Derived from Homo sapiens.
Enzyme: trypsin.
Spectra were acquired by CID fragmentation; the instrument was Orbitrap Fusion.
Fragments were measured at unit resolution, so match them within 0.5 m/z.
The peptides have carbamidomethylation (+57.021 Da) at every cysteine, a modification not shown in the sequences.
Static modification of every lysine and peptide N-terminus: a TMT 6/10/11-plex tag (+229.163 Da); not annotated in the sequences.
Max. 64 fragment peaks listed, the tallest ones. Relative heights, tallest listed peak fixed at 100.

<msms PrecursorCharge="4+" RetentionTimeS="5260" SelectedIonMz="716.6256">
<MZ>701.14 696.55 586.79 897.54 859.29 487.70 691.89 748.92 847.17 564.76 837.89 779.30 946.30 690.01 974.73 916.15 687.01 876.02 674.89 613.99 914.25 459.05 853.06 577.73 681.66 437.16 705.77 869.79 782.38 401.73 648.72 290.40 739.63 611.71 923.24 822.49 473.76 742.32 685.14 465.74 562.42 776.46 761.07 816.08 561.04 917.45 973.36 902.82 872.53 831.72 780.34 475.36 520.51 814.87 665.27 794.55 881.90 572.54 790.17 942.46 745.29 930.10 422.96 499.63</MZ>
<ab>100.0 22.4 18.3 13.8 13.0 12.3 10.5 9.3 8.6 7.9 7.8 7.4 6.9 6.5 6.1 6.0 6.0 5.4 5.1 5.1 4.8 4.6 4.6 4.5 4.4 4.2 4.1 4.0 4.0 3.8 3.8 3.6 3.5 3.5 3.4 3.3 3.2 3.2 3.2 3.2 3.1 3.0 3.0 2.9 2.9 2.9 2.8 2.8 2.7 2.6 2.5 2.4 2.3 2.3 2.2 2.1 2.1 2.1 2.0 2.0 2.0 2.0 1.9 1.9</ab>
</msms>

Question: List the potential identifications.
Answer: KLTATPTPLGGM[Oxidation]TGFHMQTEDR
Probability: 99%

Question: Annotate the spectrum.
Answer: b7 2+ at 586.79, y16 2+ at 897.54, b5 2+ at 487.70, b9 2+ at 691.89, b11 2+ at 748.92, y15 2+ at 847.17, y6 at 779.30, y6 iso1 at 780.34

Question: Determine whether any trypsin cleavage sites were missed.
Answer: Yes, 1: after K1.

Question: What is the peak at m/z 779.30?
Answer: The ion observed at m/z 779.30 is y6. It represents the last 6 residues (MQTEDR), charge 1+.

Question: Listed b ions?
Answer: b5, b7, b9 and b11.